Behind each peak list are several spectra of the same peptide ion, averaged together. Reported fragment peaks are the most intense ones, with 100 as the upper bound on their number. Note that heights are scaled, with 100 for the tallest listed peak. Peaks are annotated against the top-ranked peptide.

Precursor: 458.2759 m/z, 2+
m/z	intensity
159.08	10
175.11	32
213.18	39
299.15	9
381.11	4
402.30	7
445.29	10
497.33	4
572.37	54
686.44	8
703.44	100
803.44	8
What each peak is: 175.11 (y1), 213.18 (b2), 572.37 (y5), 686.44 (y6-NH3), 703.44 (y6)
ID: LVMQAVVR
Certainty: 90%
Modified residues: none
Elemental formula: C40H74N12O10S
Calculated mass: 914.5372 Da
Backbone bonds with an ion: 3 of 7
Source protein: TRIBOA-glucoside O-methyltransferase BX7 (BX7, B1P123)
Order not shown by the fragments: L1-V2, Q4-V7

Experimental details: This sample is of Zea mays origin. Fragmentation: HCD. Fragments were measured at unit resolution, so match them within 0.5 m/z.